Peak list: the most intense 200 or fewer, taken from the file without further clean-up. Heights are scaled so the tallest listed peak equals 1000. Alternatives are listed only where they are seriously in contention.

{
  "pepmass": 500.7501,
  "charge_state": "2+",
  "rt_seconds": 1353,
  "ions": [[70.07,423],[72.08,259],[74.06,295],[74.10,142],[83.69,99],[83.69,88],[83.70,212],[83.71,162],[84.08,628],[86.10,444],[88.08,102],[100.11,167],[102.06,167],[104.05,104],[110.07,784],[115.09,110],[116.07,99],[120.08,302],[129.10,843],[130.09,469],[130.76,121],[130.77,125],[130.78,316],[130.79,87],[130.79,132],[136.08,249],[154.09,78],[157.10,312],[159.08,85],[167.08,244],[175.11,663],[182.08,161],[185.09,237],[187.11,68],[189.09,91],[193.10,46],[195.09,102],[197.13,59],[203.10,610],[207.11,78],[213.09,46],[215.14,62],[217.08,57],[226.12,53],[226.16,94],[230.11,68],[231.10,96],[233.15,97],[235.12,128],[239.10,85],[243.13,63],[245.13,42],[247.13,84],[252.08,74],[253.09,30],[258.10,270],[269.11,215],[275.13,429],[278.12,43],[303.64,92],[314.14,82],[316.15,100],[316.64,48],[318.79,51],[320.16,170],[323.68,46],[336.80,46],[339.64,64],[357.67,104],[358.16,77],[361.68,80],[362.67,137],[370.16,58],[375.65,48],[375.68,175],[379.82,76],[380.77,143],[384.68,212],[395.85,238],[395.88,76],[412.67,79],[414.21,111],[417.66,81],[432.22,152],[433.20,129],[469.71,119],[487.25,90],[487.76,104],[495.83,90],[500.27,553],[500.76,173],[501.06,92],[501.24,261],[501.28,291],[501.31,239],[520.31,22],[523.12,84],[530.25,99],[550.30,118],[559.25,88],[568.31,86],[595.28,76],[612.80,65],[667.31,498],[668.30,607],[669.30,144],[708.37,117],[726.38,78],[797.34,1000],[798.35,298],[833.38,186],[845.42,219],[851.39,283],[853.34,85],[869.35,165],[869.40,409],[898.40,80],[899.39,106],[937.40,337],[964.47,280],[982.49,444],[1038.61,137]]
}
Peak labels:
m/z 110.07: imm(H)
m/z 667.31: b6+
m/z 86.10: imm(L/I)
m/z 275.13: b2+
m/z 70.07: imm(P)
m/z 869.40: b8+
m/z 74.06: imm(T)
m/z 851.39: b8-H2O+
m/z 845.42: y8-H2O+
m/z 384.68: b7++
m/z 375.68: b7-H2O++
m/z 432.22: y8++
m/z 433.20: b4+
m/z 550.30: y5-H2O+
m/z 708.37: y7-H2O+
m/z 530.25: b5+
m/z 233.15: y2+
m/z 568.31: y5+
m/z 247.13: a2+
m/z 314.14: b3-H2O+
m/z 726.38: y7+
m/z 215.14: y2-H2O+
Likeliest peptide: HHGTPHTTI 99%
Formula: C43H65N15O13 | Calculated monoisotopic mass: 999.4886 Da | Error: -3.0 ppm | Cleavages seen: 7 of 8 | Protein match: Rho guanine nucleotide exchange factor 7 (ARHGEF7, Q14155) | Species: Homo sapiens | Precursor neutral mass: 999.486 Da | Stretches of unproven order: G3-T4

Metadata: The biological material was derived from Homo sapiens. Experimental condition: material: lung tumor tissue; clinical group: non-small cell lung carcinoma; extract: MHC class I immunoprecipitation (W6/32), eluted peptides. No protease step here; the peptides were measured undigested. Run on orbitrap.